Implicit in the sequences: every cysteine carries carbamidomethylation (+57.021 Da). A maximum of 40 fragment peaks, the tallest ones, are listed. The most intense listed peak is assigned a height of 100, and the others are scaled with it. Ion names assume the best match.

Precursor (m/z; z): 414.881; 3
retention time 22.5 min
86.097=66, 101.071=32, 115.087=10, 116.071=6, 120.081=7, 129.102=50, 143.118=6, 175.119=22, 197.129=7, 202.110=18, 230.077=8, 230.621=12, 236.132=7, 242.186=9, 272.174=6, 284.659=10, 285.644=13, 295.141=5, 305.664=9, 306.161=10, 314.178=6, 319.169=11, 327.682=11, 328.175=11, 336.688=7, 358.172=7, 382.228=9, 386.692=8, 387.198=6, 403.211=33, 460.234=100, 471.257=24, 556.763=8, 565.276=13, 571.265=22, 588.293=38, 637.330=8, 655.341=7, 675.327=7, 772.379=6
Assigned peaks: y1 +R at 175.119, y2 +M at 306.161, y3 +P at 403.211, y3(2+) at 202.110, y4 +G at 460.234, y4(2+) at 230.621, y5 +Q at 588.293, y6 +S at 675.327, y7 +P at 772.379, y7(2+) at 386.692, y10(2+) +KND at 565.276, b2 +LK at 242.186, b4 +ND at 471.257, b4(2+) at 236.132, b5(2+) +P at 284.659, b6 +S at 655.341, b6(2+) at 328.175, y5-NH3 at 571.265, y10-NH3(2+) at 556.763, b6-H2O at 637.330, b6-H2O(2+) at 319.169, internal ND at 230.077, internal KND at 358.172, imm. L/I at 86.097, imm. Q at 101.071
Peptide matches:
1. LKNDPSQGPMR [99%]
Mods: none
Elemental formula: C51H87N17O17S
Calculated mass: 1241.6187 Da
Matched intensity: 76%
Protein's organism: Pristionchus pacificus
Order not fixed by the main ion series: N3-D4

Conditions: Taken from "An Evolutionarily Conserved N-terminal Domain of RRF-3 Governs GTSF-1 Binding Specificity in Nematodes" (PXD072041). The study's record names Caenorhabditis briggsae and Pristionchus pacificus. Sample conditions: material: whole animals (gravid adults); genotype: wild type; treatment: IgG control (rabbit IgG); time: adult; extract: immunoprecipitation. Protease used: trypsin. Tandem mass spectra were obtained on Q Exactive Plus by means of HCD fragmentation.